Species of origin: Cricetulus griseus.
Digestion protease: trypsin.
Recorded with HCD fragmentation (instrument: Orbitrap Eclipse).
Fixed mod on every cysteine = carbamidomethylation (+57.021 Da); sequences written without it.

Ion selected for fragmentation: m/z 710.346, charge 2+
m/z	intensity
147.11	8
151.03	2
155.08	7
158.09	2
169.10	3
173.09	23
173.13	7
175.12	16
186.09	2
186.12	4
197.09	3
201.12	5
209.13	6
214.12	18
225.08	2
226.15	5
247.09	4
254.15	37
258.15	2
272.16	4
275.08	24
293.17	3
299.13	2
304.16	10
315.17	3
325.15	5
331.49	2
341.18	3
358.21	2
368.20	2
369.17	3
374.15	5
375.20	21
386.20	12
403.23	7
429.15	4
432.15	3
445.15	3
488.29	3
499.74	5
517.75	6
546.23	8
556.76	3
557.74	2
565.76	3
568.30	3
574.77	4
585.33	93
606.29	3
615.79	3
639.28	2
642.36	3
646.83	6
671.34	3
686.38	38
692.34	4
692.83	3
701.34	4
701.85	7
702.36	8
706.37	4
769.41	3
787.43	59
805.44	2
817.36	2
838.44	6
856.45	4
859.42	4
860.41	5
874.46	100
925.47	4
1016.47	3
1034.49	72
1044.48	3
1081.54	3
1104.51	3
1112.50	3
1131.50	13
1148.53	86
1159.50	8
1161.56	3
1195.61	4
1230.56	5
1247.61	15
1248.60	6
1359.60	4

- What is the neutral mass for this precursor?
  Multiplying (m/z − 1.00728) by 2 gives a neutral mass of 1418.677 Da.

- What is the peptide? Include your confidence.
  ATVNCSTTPIAER
Estimated probability: 0.99

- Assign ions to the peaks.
  175.12 [y1], 304.16 [y2], 375.20 [y3], 488.29 [y4], 585.33 [y5], 686.38 [y6], 787.43 [y7], 874.46 [y8], 1034.49 [y9], 517.75 [y9++], 1148.53 [y10], 574.77 [y10++], 1247.61 [y11], 173.09 [b2], 272.16 [b3], 386.20 [b4], 158.09 [y1-NH3], 568.30 [y5-NH3], 769.41 [y7-H2O], 856.45 [y8-H2O], 1016.47 [y9-H2O], 1131.50 [y10-NH3], 565.76 [y10-H2O++], 1230.56 [y11-NH3], 615.79 [y11-NH3++], 155.08 [b2-H2O], 254.15 [b3-H2O], 368.20 [b4-H2O], 369.17 [b4-NH3], 817.36 [b8-H2O], 358.21 [a4], 701.34 [prec-H2O++], 173.13 [internal-TV-CO], 186.12 [internal-VN-CO], 201.12 [internal-TV], 214.12 [internal-VN], 247.09 [internal-NC-CO], 275.08 [internal-NC], 315.17 [internal-TVN], 374.15 [internal-VNC]